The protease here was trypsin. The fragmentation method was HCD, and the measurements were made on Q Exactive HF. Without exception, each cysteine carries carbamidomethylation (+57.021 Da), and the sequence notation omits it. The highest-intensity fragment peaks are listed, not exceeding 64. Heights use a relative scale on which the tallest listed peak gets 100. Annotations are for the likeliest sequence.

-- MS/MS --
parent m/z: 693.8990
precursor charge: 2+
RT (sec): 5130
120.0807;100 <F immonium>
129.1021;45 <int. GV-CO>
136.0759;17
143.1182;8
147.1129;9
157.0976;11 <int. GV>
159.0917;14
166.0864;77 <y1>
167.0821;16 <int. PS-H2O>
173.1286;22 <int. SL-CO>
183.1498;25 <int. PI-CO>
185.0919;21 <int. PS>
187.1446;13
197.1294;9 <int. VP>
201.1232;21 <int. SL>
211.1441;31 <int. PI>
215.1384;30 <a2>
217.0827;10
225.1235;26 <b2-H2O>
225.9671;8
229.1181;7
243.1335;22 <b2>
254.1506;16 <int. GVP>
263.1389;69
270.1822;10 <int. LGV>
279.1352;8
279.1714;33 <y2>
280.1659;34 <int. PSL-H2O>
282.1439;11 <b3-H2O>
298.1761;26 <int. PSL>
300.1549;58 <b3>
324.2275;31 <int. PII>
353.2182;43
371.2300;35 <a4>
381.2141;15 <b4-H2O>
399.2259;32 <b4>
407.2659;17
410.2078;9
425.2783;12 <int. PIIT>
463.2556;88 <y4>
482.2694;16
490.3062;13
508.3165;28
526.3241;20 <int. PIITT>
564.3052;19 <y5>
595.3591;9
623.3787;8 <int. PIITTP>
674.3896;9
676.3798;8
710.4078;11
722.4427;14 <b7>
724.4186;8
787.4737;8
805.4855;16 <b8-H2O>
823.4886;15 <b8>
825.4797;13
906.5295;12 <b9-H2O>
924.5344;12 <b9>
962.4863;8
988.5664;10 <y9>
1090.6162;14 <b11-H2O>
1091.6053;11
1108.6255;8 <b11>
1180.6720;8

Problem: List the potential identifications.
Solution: ELGVPIITTPSLF [99%]

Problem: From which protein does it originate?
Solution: Syntaxin binding protein 3 (stxbp3, A0A8D3DK79), residues 443 to 455 (other genes whose proteins hold it: 2).